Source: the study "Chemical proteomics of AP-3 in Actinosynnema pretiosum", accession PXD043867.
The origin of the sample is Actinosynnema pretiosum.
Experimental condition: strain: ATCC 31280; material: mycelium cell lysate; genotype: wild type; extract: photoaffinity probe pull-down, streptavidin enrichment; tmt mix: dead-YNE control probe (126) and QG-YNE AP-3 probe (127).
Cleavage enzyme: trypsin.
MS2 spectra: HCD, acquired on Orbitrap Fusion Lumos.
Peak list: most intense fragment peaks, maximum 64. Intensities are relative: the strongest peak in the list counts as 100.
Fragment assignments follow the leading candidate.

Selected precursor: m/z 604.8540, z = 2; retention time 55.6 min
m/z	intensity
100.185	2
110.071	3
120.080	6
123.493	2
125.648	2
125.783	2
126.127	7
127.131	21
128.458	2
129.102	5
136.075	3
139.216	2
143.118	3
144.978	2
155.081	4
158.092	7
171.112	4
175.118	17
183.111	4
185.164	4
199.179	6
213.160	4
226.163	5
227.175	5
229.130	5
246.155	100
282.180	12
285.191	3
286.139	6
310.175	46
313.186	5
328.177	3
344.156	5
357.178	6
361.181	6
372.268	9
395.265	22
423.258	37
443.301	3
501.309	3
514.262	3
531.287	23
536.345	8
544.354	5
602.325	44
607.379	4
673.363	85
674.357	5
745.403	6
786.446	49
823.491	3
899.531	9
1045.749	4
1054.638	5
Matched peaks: y(1) +R at 175.118 | y(2) +A at 246.155 | y(3) +D at 361.181 | y(5) +GL at 531.287 | y(6) +A at 602.325 | y(7) +A at 673.363 | y(8) +L at 786.446 | y(9) +L at 899.531 | b(3) +[Gln->pyro-Glu]-QVV at 310.175 | b(4) +L at 423.258 | b(5) +L at 536.345 | b(6) +A at 607.379 | y(1)-NH3 at 158.092 | y(2)-NH3 at 229.130 | y(3)-NH3 at 344.156 | y(5)-NH3 at 514.262 | y(7)-H2O 2+ at 328.177 | a(2) at 183.111 | a(3) at 282.180 | a(4) at 395.265 | int(GL-CO) at 143.118 | int(GL) at 171.112 | int(VL-CO) at 185.164 | int(LL-CO) at 199.179 | int(VL) at 213.160 | int(LL) at 227.175 | int(GLD) at 286.139 | int(LAAG) at 313.186 | int(AGLD) at 357.178
Putative peptide: [Gln->pyro-Glu]-QVVLLAAGLDAR (high)
Modified residues: cyclisation to pyroglutamate on the N-terminus; Theoretical neutral mass: 1207.6925 Da; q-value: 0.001; Measured neutral mass: 1207.693 Da; Order not shown by the fragments: Q1-V3, G8-L9